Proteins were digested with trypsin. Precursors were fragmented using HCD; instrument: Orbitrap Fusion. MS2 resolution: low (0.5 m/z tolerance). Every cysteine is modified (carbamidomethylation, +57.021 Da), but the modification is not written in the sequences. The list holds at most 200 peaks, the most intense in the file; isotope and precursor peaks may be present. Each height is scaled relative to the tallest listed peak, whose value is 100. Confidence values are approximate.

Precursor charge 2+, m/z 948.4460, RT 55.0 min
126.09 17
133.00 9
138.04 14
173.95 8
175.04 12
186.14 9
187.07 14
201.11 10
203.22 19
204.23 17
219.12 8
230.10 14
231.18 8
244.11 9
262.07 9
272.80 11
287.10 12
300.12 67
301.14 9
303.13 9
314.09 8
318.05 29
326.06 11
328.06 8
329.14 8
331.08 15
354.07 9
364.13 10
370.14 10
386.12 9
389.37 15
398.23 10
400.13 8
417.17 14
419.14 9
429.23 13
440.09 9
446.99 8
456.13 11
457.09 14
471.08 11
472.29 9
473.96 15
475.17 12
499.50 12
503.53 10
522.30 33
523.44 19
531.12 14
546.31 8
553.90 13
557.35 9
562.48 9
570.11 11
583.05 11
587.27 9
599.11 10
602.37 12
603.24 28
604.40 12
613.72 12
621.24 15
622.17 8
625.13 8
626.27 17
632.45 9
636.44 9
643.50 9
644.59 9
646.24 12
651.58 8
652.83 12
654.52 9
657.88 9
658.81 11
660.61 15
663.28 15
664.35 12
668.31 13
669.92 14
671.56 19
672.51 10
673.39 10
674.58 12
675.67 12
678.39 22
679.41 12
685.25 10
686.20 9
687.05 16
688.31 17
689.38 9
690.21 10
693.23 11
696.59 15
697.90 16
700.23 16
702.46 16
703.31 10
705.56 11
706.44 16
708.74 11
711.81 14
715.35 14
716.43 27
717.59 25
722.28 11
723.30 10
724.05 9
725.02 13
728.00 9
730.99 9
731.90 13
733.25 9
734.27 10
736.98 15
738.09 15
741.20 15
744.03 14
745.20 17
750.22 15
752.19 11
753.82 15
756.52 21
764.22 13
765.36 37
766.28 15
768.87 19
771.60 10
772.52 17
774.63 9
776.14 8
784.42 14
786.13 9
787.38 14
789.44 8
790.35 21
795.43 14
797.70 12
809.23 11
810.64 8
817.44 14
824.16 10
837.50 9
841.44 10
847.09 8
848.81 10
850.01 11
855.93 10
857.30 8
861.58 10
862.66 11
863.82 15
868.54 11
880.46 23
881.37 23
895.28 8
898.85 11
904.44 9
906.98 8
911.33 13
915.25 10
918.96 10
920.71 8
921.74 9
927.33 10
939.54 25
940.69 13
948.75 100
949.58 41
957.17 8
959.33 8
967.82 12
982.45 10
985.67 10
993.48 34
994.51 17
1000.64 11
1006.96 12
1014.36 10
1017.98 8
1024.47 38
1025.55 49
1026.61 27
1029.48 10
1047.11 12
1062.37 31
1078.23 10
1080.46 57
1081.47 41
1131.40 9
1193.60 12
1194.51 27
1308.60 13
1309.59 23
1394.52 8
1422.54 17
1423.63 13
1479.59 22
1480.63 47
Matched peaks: 364.13 -> y3 +CGK, 522.30 -> y5 +GT, 621.24 -> y6 +V, 678.39 -> y7 +G, 765.36 -> y8 +S, 880.46 -> y9 +D, 993.48 -> y10 +L, 1080.46 -> y11 +S, 1193.60 -> y12 +L, 1308.60 -> y13 +D, 1422.54 -> y14 +N, 1479.59 -> y15 +G, 790.35 -> y16 2+ +V, 187.07 -> b2 +VS, 318.05 -> b3 +M, 417.17 -> b4 +V, 1131.40 -> b11, 186.14 -> y2-H2O, 300.12 -> b3-H2O, 456.13 -> b5-H2O, 685.25 -> b7-H2O, 939.54 -> prec-H2O 2+, 679.41 -> y7 isotope, 766.28 -> y8 isotope, 994.51 -> y10 isotope, 1081.47 -> y11 isotope, 1423.63 -> y14 isotope
Top hit: VSMVGNDLSLDSGVGTCGK
Est. probability: 99%
Other contenders: none
Modified residues: only the fixed ones; Monoisotopic mass: 1894.8765 Da; Error: +0.5 ppm; Explained intensity: 21%; Backbone bonds with an ion: 14 of 18; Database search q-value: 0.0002; Order not fixed by the main ion series: V1-S2, G15-T16, C17-K19